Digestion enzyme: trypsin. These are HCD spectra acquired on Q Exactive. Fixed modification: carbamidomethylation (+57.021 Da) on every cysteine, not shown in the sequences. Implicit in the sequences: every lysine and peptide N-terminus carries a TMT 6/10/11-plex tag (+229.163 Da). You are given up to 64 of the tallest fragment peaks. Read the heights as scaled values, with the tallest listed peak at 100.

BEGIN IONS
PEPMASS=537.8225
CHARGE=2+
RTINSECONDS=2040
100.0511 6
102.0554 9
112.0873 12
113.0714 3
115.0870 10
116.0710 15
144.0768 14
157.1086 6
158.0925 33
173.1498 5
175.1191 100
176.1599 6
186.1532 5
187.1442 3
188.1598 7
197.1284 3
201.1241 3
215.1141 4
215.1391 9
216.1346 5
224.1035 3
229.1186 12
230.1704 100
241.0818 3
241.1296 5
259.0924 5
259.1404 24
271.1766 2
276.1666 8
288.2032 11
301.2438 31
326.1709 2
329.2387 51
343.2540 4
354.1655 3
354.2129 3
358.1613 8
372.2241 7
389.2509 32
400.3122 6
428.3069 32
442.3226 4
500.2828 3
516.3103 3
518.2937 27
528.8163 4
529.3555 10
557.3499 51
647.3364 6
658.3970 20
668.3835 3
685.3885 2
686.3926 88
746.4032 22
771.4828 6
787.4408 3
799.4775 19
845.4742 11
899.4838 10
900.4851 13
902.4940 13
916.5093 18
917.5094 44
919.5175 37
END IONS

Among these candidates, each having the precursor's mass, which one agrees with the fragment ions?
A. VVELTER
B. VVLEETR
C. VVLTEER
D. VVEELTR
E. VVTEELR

Option D: VVEELTR.

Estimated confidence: 0.99
Fragment ions: 175.12 (y_1), 276.17 (y_2), 389.25 (y_3), 518.29 (y_4), 647.34 (y_5), 746.40 (y_6), 329.24 (b_1), 428.31 (b_2), 557.35 (b_3), 686.39 (b_4), 799.48 (b_5), 157.11 (y_1-H2O), 158.09 (y_1-NH3), 259.14 (y_2-NH3), 372.22 (y_3-NH3), 500.28 (y_4-H2O), 668.38 (b_4-H2O), 301.24 (a_1), 400.31 (a_2), 529.36 (a_3), 658.40 (a_4), 771.48 (a_5), 528.82 (prec-H2O^2+), 187.14 (int. LT-CO), 197.13 (int. LT-H2O), 201.12 (int. VE-CO), 215.14 (int. LT), 229.12 (int. VE), 241.08 (int. EE-H2O), 259.09 (int. EE), 358.16 (int. VEE), 102.06 (E immonium), 112.09 (R-NH3 immonium), 230.17 (cleaved tag)